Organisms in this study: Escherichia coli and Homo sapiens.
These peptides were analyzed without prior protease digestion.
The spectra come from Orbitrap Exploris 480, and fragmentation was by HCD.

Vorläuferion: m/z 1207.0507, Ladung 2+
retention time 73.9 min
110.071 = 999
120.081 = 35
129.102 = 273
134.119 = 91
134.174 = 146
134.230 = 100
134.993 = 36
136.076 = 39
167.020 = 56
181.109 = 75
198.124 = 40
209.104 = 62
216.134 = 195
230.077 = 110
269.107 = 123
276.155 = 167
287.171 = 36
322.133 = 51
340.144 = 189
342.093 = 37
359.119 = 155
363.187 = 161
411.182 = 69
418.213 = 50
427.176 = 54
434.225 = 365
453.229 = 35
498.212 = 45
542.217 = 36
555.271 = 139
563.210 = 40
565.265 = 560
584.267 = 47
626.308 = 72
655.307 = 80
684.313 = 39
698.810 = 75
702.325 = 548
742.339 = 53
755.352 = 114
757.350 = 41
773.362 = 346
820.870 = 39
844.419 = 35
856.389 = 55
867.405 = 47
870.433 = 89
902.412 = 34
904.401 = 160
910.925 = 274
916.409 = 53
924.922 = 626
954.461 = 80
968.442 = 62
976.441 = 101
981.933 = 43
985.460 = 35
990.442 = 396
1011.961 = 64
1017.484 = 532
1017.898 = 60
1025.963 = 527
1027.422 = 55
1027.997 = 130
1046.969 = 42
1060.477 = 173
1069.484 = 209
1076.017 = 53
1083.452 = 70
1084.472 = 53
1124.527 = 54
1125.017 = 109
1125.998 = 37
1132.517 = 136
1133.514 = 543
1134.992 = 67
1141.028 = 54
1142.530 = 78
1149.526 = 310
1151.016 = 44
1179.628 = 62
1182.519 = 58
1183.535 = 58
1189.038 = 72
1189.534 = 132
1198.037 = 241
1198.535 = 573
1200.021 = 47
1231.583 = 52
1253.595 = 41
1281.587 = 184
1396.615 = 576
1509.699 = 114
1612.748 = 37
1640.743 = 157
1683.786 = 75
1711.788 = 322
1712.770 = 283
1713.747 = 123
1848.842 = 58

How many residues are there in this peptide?
It has 21 residues.

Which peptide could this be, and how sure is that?
  DNEFGYSNRVVDLMAHMASKE (high)

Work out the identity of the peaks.
110.071 [H immonium] | 120.081 [F immonium] | 136.076 [Y immonium] | 181.109 [int. AH-CO] | 198.124 [int. SK-H2O] | 209.104 [int. AH] | 216.134 [int. SK] | 230.077 [b2] | 269.107 [int. HM] | 276.155 [y2] | 287.171 [int. ASK] | 340.144 [int. MAH] | 342.093 [b3-NH3] | 359.119 [b3] | 363.187 [y3] | 411.182 [int. AHMA] | 418.213 [int. MASK] | 427.176 [int. HMAS] | 434.225 [y4] | 453.229 [int. LMAH] | 563.210 [b5] | 565.265 [y5] | 684.313 [y6-H2O] | 698.810 [b12++] | 702.325 [y6] | 755.352 [b13++] | 773.362 [y7] | 820.870 [b14++] | 844.419 [y15++] | 856.389 [b15++] | 904.401 [y8] | 916.409 [b16-NH3++] | 924.922 [b16++] | 954.461 [y17++] | 981.933 [b17-NH3++] | 990.442 [b17++] | 1017.484 [y9] | 1025.963 [b18++] | 1027.997 [y18++] | 1060.477 [b19-H2O++] | 1069.484 [b19++] | 1083.452 [b9] | 1124.527 [b20-H2O++] | 1125.017 [b20-NH3++] | 1132.517 [y10] | 1133.514 [b20++] | 1141.028 [y20-NH3++] | 1149.526 [y20++] | 1182.519 [b10] | 1198.037 [precursor-H2O++] | 1198.535 [precursor-NH3++] | 1231.583 [y11] | 1253.595 [a11] | 1281.587 [b11] | 1396.615 [b12] | 1509.699 [b13] | 1612.748 [a14] | 1640.743 [b14] | 1683.786 [a15] | 1711.788 [b15] | 1848.842 [b16]

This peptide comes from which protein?
Glyceraldehyde-3-phosphate dehydrogenase (GAPDH, P04406, Homo sapiens), residues 315 to 335.